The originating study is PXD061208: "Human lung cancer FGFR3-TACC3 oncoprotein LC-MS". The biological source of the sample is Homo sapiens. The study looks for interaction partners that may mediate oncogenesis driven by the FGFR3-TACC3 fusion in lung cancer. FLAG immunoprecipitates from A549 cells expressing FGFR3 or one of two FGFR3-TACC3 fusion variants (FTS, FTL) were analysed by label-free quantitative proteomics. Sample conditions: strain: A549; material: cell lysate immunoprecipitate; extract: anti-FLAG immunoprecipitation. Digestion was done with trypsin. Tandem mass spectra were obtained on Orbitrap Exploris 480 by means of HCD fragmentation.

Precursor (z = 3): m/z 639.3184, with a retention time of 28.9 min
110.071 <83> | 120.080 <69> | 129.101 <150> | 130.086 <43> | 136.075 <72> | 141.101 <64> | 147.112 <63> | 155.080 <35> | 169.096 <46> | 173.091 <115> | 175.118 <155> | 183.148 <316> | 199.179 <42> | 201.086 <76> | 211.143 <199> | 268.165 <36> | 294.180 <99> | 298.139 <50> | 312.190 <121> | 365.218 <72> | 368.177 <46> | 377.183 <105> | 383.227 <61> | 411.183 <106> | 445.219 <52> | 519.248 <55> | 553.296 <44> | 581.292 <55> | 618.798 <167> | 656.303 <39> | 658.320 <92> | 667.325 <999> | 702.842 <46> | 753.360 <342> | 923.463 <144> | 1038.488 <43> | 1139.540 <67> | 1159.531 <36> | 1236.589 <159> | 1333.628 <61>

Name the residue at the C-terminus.
R, arginine.

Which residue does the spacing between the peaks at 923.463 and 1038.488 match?
Subtraction gives 115.025, which matches the residue mass of asparagine (N) with deamidation (115.027).

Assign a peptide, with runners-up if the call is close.
AEPLTAPPTN[+0.9840]GLPHTQDR
Confidence in the match: very high, 99%

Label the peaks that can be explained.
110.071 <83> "immonium H" | 120.080 <69> "?" | 129.101 <150> "?" | 130.086 <43> "?" | 136.075 <72> "?" | 141.101 <64> "int AP-CO" | 147.112 <63> "?" | 155.080 <35> "?" | 169.096 <46> "int AP" | 173.091 <115> "a2" | 175.118 <155> "y1" | 183.148 <316> "int PL-CO" | 199.179 <42> "?" | 201.086 <76> "b2" | 211.143 <199> "int PL" | 268.165 <36> "int GLP" | 294.180 <99> "int PLT-H2O" | 298.139 <50> "b3" | 312.190 <121> "int PLT" | 365.218 <72> "?" | 368.177 <46> "y6-H2O²⁺" | 377.183 <105> "y6²⁺" | 383.227 <61> "int PLTA" | 411.183 <106> "int PPTN[+0.9840]" | 445.219 <52> "?" | 519.248 <55> "y4" | 553.296 <44> "?" | 581.292 <55> "int PPTN[+0.9840]GL" | 618.798 <167> "y11²⁺" | 656.303 <39> "y5" | 658.320 <92> "y12-H2O²⁺" | 667.325 <999> "y12²⁺" | 702.842 <46> "y13²⁺" | 753.360 <342> "y6" | 923.463 <144> "y8" | 1038.488 <43> "y9" | 1139.540 <67> "y10" | 1159.531 <36> "?" | 1236.589 <159> "y11" | 1333.628 <61> "?"

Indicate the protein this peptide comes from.
NHS-like protein 3 (NHSL3, Q9P206), residues 985 to 1002.